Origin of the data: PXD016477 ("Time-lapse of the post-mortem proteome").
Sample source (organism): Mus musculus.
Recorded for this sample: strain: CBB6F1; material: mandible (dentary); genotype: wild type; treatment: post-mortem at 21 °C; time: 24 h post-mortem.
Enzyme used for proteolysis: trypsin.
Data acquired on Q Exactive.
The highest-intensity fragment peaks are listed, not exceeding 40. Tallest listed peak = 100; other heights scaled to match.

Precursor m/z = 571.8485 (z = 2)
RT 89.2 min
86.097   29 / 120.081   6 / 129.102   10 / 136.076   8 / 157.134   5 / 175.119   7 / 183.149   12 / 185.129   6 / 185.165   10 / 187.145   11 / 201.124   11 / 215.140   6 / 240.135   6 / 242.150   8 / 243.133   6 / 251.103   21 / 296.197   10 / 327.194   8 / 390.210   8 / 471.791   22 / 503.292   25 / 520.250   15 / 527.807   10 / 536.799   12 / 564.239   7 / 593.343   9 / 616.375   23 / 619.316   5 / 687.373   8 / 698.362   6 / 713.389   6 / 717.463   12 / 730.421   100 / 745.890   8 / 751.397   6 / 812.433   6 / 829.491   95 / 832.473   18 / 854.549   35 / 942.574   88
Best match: VTIVNILTNR
Confidence in the match: near certain, 99%
Also possible: none
Modified residues: none | Formula: C50H91N15O15 | Theoretical neutral mass: 1141.6819 Da | Precursor mass error: +0.5 ppm | Share of listed intensity explained: 63% | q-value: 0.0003 | Species: Mus musculus | Order not shown by the fragments: V1-T2, T8-N9
Interpreted peaks:
86.097   29 immonium L/I / 120.081   6 ? / 129.102   10 ? / 136.076   8 ? / 157.134   5 ? / 175.119   7 y1 / 183.149   12 ? / 185.129   6 ? / 185.165   10 ? / 187.145   11 int TI-28 / 201.124   11 b2 / 215.140   6 int TI / 240.135   6 ? / 242.150   8 ? / 243.133   6 ? / 251.103   21 ? / 296.197   10 b3-18 / 327.194   8 ? / 390.210   8 y3 / 471.791   22 y8(2+) / 503.292   25 y4 / 520.250   15 ? / 527.807   10 ? / 536.799   12 ? / 564.239   7 ? / 593.343   9 ? / 616.375   23 y5 / 619.316   5 ? / 687.373   8 ? / 698.362   6 ? / 713.389   6 y6-17 / 717.463   12 ? / 730.421   100 y6 / 745.890   8 ? / 751.397   6 ? / 812.433   6 ? / 829.491   95 y7 / 832.473   18 ? / 854.549   35 ? / 942.574   88 y8